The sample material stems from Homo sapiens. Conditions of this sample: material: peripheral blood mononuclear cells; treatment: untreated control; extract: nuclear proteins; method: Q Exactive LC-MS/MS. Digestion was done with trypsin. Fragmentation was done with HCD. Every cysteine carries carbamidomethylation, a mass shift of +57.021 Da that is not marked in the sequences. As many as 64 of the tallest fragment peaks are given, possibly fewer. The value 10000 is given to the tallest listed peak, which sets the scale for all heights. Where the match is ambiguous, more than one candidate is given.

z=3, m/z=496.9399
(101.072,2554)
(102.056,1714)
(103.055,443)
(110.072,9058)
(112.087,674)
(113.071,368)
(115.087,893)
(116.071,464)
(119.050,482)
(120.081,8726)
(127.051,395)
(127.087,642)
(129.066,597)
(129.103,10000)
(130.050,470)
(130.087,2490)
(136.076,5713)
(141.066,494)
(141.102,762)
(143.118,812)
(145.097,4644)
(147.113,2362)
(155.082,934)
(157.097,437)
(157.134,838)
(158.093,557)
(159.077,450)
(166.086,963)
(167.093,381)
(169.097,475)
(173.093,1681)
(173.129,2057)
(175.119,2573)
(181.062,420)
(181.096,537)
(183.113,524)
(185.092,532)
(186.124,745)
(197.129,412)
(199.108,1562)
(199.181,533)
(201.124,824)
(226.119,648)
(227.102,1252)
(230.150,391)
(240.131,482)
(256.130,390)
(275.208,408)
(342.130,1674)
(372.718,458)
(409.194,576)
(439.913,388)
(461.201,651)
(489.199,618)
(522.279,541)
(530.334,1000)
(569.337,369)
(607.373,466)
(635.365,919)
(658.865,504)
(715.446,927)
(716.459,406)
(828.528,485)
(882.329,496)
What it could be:
1. TAPEDFLGKGPTKK 90%
Elemental formula: C67H109N17O21 | Calculated mass: 1487.7984 Da | Precursor mass error: -0.4 ppm | Matched intensity: 45% | Backbone bonds with an ion: 6 of 13 | Species: Homo sapiens | Measured neutral mass: 1487.798 Da | Stretches of unproven order: T1-A2, P3-F6, G8-K9, G10-T12
Peak labels:
| m/z | ion |
|---|---|
| 102.06 | E immonium |
| 120.08 | F immonium |
| 129.10 | y1-H2O |
| 130.09 | y1-NH3 |
| 145.10 | a2 |
| 147.11 | y1 |
| 155.08 | b2-H2O |
| 173.09 | b2 |
| 256.13 | internal GPT |
| 275.21 | y2 |
| 342.13 | internal PED |
| 489.20 | internal PEDF |
| 530.33 | y5 |
| 658.87 | y12++ |
| 715.45 | y7 |
| 828.53 | y8 |